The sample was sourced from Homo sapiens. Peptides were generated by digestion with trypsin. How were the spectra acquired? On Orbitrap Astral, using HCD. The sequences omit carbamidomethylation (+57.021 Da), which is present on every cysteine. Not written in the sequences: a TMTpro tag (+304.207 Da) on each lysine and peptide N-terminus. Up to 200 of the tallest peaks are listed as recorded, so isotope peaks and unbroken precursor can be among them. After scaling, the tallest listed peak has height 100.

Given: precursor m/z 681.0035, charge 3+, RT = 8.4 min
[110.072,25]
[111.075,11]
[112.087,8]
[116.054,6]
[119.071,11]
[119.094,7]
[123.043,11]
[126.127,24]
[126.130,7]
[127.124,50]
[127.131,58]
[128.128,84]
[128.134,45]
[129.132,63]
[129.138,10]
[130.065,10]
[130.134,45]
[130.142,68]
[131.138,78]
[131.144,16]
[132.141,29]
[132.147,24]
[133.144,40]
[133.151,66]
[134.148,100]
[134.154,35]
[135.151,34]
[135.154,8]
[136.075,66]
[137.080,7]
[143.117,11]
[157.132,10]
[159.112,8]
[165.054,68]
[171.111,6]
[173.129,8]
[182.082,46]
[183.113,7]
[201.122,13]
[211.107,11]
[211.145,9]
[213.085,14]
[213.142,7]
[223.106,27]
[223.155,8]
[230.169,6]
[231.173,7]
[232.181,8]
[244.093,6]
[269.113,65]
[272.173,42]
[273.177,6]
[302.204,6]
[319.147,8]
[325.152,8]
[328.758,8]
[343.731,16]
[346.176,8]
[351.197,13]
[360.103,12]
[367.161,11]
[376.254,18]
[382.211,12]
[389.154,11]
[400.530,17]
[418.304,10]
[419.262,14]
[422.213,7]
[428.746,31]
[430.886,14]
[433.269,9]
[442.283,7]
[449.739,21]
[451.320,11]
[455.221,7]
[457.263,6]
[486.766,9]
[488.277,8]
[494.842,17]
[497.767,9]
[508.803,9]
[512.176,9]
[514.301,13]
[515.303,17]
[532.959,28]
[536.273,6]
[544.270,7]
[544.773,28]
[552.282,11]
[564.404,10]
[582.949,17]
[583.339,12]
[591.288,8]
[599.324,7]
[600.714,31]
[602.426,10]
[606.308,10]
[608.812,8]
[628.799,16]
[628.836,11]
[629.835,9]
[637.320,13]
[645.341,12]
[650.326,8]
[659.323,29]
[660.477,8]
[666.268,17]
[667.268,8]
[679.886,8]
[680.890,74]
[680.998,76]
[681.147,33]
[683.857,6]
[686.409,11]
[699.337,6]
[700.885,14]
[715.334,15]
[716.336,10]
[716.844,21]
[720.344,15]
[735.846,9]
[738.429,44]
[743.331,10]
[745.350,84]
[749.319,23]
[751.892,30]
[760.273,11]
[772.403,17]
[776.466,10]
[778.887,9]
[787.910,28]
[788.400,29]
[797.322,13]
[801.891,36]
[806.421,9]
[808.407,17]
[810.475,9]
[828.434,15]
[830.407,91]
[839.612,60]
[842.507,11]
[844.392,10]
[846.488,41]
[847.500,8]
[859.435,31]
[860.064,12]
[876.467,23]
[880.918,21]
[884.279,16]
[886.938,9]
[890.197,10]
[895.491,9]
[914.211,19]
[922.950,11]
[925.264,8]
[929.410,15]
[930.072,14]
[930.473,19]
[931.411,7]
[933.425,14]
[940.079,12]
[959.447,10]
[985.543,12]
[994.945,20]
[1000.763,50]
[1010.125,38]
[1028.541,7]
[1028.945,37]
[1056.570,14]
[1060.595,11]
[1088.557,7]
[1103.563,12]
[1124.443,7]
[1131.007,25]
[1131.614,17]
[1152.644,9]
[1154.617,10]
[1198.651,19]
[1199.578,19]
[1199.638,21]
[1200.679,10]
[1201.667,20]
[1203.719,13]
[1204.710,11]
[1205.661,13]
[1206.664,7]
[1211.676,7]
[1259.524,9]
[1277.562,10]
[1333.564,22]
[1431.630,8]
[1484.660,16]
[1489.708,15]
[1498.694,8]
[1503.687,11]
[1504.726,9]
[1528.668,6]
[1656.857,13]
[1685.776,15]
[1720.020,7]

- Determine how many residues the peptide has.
  15 residues in total.

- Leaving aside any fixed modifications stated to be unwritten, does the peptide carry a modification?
  No modification to report.

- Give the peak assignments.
  y1 +Y 182.082, y2 +S 269.113, b1 +N 419.262, b4 +WRD 876.467, b6 +PD 1088.557, b6++ 544.773, b7++ +Q 608.812, b8++ +T 659.323, b9++ +D 716.844, b10 +G 1489.708, b10++ 745.350, b11++ +L 801.891, b12++ +G 830.407, b13++ +L 886.938, b14++ +S 930.473, b4-NH3 859.435, b6-NH3++ 536.273, b7-NH3 1199.578, b8-H2O++ 650.326, imm. R-NH3 112.087, imm. Y 136.075, reporter ion 126.127, reporter ion 126.130, reporter ion 127.124, reporter ion 127.131, reporter ion 128.128, reporter ion 128.134, reporter ion 129.132, reporter ion 129.138, reporter ion 130.134, reporter ion 130.142, reporter ion 131.138, reporter ion 131.144, reporter ion 132.141, reporter ion 132.147, reporter ion 133.144, reporter ion 133.151, reporter ion 134.148, reporter ion 134.154, reporter ion 135.151, reporter ion 135.154, imm. Y isotope 137.080

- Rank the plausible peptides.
  1. NWRDPDQTDGLGLSY	99%

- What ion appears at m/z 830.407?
  What appears at m/z 830.407 is b12++, namely the first 12 residues (NWRDPDQTDGLG), charge 2+.

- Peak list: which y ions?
  y1 and y2.

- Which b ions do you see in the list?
  b1, b4, b6, b7, b8, b9, b10, b11, b12, b13 and b14.

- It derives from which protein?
  Gelsolin (GSN, P06396), residues 395 to 409.